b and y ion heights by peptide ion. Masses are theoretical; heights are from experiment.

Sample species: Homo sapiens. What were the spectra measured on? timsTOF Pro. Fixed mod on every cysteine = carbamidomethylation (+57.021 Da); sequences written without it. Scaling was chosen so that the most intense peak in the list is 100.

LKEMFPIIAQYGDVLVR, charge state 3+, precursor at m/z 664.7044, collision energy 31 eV
387.271:53 "y3"
486.340:49 "y4"
601.367:69 "y5"
649.338:17 "b5"
658.388:45 "y6"
821.452:45 "y7"
859.475:46 "b7"
949.510:100 "y8"
972.559:66 "b8"
1020.547:39 "y9"
1043.596:44 "b9"
1133.631:53 "y10"
1171.654:80 "b10"

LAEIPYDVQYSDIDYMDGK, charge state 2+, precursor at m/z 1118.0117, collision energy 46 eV
314.171:75 "b3"
427.255:100 "b4"
450.202:86 "y4"
728.292:60 "y6"
901.467:66 "b8"
956.403:48 "y8"
1334.557:25 "y11"

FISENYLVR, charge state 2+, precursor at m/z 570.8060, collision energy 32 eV
387.271:49 "y3"
550.335:23 "y4"
664.378:32 "y5"
793.420:30 "y6"
880.452:100 "y7"
966.493:48 "b8"
993.536:27 "y8"

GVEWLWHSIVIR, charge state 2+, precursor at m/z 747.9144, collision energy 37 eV
286.140:47 "b3"
288.203:52 "y2"
472.219:73 "b4"
500.355:45 "y4"
585.303:68 "b5"
587.388:51 "y5"
724.446:100 "y6"
771.382:24 "b6"
908.441:23 "b7"
910.526:87 "y7"
995.473:23 "b8"
1023.610:23 "y8"
1108.557:22 "b9"
1209.689:44 "y9"
1320.710:41 "b11"
1338.732:18 "y10"

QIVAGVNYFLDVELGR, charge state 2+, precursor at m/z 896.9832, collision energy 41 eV
341.218:53 "b3"
345.224:70 "y3"
474.267:74 "y4"
568.345:56 "b6"
573.336:61 "y5"
801.446:58 "y7"
948.515:100 "y8"
992.520:26 "b9"
1111.578:46 "y9"
1225.621:42 "y10"
1324.690:80 "y11"
1452.748:64 "y13"
1551.817:43 "y14"

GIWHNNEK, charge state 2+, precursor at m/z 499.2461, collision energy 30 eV
276.155:20 "y2"
390.198:30 "y3"
494.251:12 "b4"
504.241:15 "y4"
608.294:17 "b5"
641.300:100 "y5"
722.337:22 "b6"
827.379:42 "y6"
851.379:15 "b7"

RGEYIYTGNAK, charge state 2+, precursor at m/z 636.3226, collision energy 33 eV
343.172:86 "b3"
389.214:50 "y4"
490.262:92 "y5"
506.236:97 "b4"
619.320:100 "b5"
653.325:62 "y6"
782.383:43 "b6"
883.431:85 "b7"
940.452:27 "b8"
1054.495:11 "b9"
1125.532:40 "b10"

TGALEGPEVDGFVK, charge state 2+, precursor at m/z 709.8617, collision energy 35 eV
230.114:87 "b3"
246.181:68 "y2"
343.198:31 "b4"
450.271:83 "y4"
472.240:51 "b5"
529.262:49 "b6"
664.366:92 "y6"
890.462:49 "y8"
947.483:100 "y9"
1076.526:69 "y10"
1173.542:62 "b12"
1189.610:44 "y11"

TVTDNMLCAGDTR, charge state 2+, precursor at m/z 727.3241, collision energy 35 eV
662.281:64 "b6"
679.283:93 "y6"
775.365:100 "b7"
792.367:98 "y7"
923.407:90 "y8"
1152.477:84 "y10"
1253.525:90 "y11"

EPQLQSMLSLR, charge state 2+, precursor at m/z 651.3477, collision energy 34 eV
355.161:90 "b3"
375.235:67 "y3"
596.304:21 "b5"
619.360:50 "y5"
706.392:57 "y6"
834.450:84 "y7"
947.534:37 "y8"
1075.593:100 "y9"

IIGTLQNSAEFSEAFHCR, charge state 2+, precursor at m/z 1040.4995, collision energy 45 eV
227.175:54 "b2"
335.150:100 "y2"
619.277:6 "y4"
626.387:38 "b6"
690.314:60 "y5"
819.357:26 "y6"
827.462:24 "b8"
898.499:52 "b9"
906.389:43 "y7"
1053.457:29 "y8"
1182.500:45 "y9"
1454.612:40 "y12"

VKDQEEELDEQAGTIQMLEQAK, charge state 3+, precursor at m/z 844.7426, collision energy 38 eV
218.150:82 "y2"
343.198:37 "b3"
346.208:67 "y3"
471.256:29 "b4"
475.251:49 "y4"
531.287:35 "y9++"
543.751:45 "b9++"
588.335:49 "y5"
595.316:69 "y11++"
600.299:48 "b5"
608.272:50 "b10++"
659.345:90 "y12++"
672.302:100 "b11++"
707.820:78 "b12++"
719.376:66 "y6"
729.341:30 "b6"
736.331:56 "b13++"
781.380:33 "y14++"
786.855:79 "b14++"
847.434:30 "y7"
858.384:49 "b7"
960.518:5 "y8"
971.468:31 "b8"
972.946:44 "b17++"
1061.566:28 "y9"
1086.495:11 "b9"
1095.515:50 "y19++"
1118.587:43 "y10"
1189.625:41 "y11"
1215.538:23 "b10"
1343.596:45 "b11"

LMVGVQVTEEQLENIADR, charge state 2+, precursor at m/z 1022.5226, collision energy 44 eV
290.146:100 "y2"
344.200:50 "b3"
588.310:61 "y5"
717.353:61 "y6"
830.437:68 "y7"
957.507:71 "b9"
958.495:47 "y8"
1086.550:95 "b10"
1216.580:47 "y10"
1317.628:49 "y11"

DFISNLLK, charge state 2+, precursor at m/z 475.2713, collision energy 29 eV
260.197:55 "y2"
263.103:71 "b2"
487.324:40 "y4"
574.356:33 "y5"
577.262:52 "b5"
687.440:100 "y6"
690.346:22 "b6"
834.508:35 "y7"